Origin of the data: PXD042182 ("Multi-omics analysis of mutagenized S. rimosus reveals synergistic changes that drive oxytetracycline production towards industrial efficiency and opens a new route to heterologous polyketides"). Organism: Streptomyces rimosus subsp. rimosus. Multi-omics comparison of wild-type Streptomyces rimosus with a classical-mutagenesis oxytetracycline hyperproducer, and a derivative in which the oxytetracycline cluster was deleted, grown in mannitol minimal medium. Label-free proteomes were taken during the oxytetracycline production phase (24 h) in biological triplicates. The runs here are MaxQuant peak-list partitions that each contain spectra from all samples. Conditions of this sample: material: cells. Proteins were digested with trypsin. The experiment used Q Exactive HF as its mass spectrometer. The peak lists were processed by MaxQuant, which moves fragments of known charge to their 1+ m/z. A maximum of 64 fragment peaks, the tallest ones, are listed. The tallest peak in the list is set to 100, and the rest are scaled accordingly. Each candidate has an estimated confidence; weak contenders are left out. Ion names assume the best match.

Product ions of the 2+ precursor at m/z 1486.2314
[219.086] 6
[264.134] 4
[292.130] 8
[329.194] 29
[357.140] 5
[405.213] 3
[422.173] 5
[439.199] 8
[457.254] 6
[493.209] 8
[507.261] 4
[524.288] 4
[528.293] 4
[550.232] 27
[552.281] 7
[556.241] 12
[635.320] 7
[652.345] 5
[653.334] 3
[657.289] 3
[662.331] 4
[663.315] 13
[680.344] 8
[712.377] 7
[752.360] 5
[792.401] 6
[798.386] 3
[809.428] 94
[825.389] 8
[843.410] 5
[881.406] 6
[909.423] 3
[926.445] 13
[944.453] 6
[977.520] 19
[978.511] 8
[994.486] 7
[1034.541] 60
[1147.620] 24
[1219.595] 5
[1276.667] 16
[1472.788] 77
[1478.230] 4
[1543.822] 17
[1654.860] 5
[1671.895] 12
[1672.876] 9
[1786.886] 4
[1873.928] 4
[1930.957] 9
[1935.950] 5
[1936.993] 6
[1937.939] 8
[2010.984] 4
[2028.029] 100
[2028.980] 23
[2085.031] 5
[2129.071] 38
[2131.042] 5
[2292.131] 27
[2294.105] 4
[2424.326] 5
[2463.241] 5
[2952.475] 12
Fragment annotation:
264.134 a2
292.130 b2
329.194 y3
357.140 int(PGSD)
405.213 int(AGLY)
422.173 b3-NH3
439.199 b3
457.254 y4
493.209 b4-NH3
528.293 y5
550.232 b5-NH3
556.241 int(PGSDQA)
652.345 a6
662.331 b6-H2O
663.315 b6-NH3
680.344 b6
712.377 y7
792.401 y8-NH3
809.428 y8
825.389 b7-H2O
843.410 b7
926.445 b8-H2O
944.453 b8
977.520 y10
1034.541 y11
1147.620 y12
1276.667 y13
1472.788 y15
1543.822 y16
1654.860 y17-NH3
1671.895 y17
1873.928 y19
1930.957 y20
1937.939 b18
2010.984 y21-NH3
2028.029 y21
2129.071 y22
2292.131 y23
Top hit: QYFAGLYTPGSDQAPVELGPAPPSAQPGR, probability 99%
Formula: C134H199N35O42
Monoisotopic mass: 2970.4512 Da
Precursor mass error: -1.0 ppm
Bond coverage: 19 of 28
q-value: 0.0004
Species: Streptomyces rimosus
Stretches of unproven order: Q1-Y2, A4-L6, S11-D12, P15-V16, P20-A21, P23-S24, P27-R29